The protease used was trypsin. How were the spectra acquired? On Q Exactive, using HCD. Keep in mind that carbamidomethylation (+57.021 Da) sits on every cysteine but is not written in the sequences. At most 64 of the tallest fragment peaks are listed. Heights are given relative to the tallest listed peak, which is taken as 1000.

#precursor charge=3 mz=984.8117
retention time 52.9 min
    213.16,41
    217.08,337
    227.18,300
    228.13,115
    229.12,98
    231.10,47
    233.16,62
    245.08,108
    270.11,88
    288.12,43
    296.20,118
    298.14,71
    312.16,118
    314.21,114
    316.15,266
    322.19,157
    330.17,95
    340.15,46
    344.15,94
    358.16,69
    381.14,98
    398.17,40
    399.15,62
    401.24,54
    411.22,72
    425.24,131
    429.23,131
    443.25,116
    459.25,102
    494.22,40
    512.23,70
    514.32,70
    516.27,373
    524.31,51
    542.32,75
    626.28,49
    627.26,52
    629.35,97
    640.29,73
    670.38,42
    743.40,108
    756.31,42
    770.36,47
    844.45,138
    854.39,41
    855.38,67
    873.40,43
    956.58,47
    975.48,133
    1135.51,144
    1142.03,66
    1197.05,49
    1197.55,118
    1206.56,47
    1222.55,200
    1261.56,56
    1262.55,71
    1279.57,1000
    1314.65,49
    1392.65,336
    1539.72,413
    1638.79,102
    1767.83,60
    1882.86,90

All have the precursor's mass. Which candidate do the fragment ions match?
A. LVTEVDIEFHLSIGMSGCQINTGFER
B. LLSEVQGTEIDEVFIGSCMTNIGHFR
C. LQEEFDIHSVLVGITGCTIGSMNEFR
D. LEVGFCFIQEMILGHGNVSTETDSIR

(B)
Per candidate, the matched b and y ions number 4 for A, 24 for B, 1 for C and 0 for D.

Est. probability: 99%
Fragment ions: int SE 217.08, b2 227.18, int VQ 228.13, int EV 229.12, int TE 231.10, int DE 245.08, int GTE-H2O 270.11, int GTE 288.12, b3-H2O 296.20, int SEV-H2O 298.14, int LSE-H2O 312.16, b3 314.21, int SEV 316.15, y2 322.19, int LSE 330.17, int EID-H2O 340.15, int DEV 344.15, int EID 358.16, b4-H2O 425.24, int LSEV 429.23, b4 443.25, y3 459.25, a5 514.32, y4 516.27, b5-H2O 524.31, b5 542.32, y5 629.35, y11++ 640.29, b6 670.38, y6 743.40, y13++ 770.36, y7 844.45, y8 975.48, y9 1135.51, y20++ 1142.03, y21-H2O++ 1197.05, y21-NH3++ 1197.55, y10 1222.55, y11-H2O 1261.56, y11-NH3 1262.55, y11 1279.57, b12 1314.65, y12 1392.65, y13 1539.72, y14 1638.79, y15 1767.83, y16 1882.86